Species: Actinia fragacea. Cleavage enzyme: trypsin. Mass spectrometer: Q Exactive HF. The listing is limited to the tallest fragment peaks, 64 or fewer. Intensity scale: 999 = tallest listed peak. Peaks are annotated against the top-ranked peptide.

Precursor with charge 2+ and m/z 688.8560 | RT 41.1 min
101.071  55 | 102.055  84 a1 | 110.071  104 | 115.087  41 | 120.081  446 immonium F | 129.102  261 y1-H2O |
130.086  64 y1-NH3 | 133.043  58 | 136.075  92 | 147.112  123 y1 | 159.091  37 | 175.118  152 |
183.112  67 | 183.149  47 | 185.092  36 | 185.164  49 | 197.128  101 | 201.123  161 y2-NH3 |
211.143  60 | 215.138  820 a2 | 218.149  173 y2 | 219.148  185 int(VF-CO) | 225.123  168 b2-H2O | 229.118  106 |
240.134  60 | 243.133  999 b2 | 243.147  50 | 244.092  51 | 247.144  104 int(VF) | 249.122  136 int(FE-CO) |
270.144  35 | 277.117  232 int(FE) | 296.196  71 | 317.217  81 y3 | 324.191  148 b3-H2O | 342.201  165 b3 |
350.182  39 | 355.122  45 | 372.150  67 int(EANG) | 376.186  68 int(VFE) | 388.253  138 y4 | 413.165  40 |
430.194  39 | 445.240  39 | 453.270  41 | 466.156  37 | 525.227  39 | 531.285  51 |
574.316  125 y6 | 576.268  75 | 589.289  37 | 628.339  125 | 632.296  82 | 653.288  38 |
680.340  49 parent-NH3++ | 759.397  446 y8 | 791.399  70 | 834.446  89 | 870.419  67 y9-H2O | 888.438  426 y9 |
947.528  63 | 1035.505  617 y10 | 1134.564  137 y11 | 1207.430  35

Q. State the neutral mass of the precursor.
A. It comes to 1375.697 Da, via (m/z − 1.00728) × 2.

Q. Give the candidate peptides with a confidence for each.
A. ELVFEANGEAVAK
Certainty: secure, 99%